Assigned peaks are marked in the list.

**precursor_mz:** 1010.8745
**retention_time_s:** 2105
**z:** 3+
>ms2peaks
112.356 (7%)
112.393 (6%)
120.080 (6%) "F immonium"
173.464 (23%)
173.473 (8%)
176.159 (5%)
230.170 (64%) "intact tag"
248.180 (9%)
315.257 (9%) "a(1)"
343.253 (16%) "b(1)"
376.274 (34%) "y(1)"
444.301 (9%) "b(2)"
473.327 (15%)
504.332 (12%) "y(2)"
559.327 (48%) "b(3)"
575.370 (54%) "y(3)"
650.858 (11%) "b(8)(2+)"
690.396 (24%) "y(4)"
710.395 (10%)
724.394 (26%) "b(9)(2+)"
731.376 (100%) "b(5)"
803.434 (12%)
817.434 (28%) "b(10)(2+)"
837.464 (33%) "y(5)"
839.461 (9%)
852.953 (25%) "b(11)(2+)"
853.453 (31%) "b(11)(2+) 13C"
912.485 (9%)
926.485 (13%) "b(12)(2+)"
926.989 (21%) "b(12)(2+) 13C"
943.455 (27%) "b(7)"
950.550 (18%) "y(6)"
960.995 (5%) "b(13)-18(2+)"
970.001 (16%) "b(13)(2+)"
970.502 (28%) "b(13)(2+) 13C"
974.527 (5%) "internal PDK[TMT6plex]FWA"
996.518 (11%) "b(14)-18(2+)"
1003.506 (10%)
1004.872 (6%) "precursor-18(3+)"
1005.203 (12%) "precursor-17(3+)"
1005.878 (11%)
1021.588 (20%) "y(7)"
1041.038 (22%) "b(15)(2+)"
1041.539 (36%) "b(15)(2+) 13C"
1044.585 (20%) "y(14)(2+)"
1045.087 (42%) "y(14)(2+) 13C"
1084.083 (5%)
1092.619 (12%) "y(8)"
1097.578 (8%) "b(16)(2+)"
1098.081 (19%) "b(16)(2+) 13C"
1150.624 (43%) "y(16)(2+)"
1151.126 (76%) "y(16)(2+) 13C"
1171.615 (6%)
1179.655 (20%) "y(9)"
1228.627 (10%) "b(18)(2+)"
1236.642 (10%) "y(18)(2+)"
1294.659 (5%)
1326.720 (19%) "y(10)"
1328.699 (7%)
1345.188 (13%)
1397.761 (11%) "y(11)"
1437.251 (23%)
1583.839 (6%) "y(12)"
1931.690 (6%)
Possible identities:
1) [TMT6plex]-LTDGDPDK[TMT6plex]FWAFSAALFDAQK[TMT6plex], probability 0.99
Monoisotopic mass: 3029.6107 Da | Share of listed intensity explained: 84% | Bond coverage: 18 of 20 | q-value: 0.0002 | Protein match: Thioredoxin-like fold domain-containing protein (CTHT_0055090, G0SBX0) | Position in protein: 103-123 | Protein's organism: Chaetomium thermophilum | Neutral mass: 3029.602 Da

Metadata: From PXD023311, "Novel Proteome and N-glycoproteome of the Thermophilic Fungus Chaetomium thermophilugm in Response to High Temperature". In terms of species, the sample is from Thermochaetoides thermophila. Recorded for this sample: strain: CGMCC 3.17990; material: mycelium; medium: CCM medium; time: 3 days growth; temperature: 30, 50 and 55 °C mixed in one TMT set; fraction: 14. Protein cleavage by trypsin. For these measurements the instrument was Q Exactive Plus and fragmentation was done by HCD.